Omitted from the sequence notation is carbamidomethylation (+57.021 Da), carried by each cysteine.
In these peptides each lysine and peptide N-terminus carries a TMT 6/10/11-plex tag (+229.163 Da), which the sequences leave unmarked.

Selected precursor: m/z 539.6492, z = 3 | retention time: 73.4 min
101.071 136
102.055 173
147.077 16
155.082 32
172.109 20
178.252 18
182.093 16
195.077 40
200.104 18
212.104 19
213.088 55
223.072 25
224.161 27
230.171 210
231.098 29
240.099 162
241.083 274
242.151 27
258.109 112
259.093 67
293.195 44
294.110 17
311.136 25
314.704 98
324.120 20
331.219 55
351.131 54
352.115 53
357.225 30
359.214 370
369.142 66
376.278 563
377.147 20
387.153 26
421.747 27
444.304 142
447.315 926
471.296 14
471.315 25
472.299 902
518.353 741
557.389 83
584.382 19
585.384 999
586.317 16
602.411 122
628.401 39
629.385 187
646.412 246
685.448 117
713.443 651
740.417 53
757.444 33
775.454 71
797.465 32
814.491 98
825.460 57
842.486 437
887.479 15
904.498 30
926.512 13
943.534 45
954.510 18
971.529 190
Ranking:
1) EILQEEQAAK [0.99]
Modifications: only the fixed ones
Calculated monoisotopic mass: 1615.9187 Da
Explained intensity: 90%
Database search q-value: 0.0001
Protein: 4-hydroxy-3-methylbut-2-enyl diphosphate reductase (ispH, B8G2Q3)
Fragment assignments:
* 101.071 = imm(Q)
* 102.055 = imm(E)
* 172.109 = internal-QA-CO
* 200.104 = internal-QA
* 224.161 = y_2^2
* 230.171 = cleaved tag
* 231.098 = internal-EE-CO
* 240.099 = internal-QE-H2O
* 241.083 = internal-EE-H2O
* 242.151 = internal-LQ
* 258.109 = internal-QE
* 259.093 = internal-EE
* 331.219 = a_1
* 359.214 = b_1
* 369.142 = internal-QEE-H2O
* 376.278 = y_1
* 387.153 = internal-QEE
* 444.304 = a_2
* 447.315 = y_2
* 472.299 = b_2
* 518.353 = y_3
* 557.389 = a_3
* 585.384 = b_3
* 628.401 = y_4-H2O
* 629.385 = y_4-NH3
* 646.412 = y_4
* 685.448 = a_4
* 713.443 = b_4
* 757.444 = y_5-H2O
* 775.454 = y_5
* 814.491 = a_5
* 825.460 = b_5-NH3
* 842.486 = b_5
* 887.479 = y_6-NH3
* 904.498 = y_6
* 943.534 = a_6
* 954.510 = b_6-NH3
* 971.529 = b_6

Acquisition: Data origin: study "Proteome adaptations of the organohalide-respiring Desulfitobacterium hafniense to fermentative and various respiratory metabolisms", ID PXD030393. Source species: Desulfitobacterium hafniense DCB-2. Experimental condition: strain: DCB-2; material: cells; extract: OFF-Gel peptide fraction; fraction: 01. Protein digestion was performed with trypsin. Spectra from Orbitrap Fusion Lumos, fragmentation method HCD.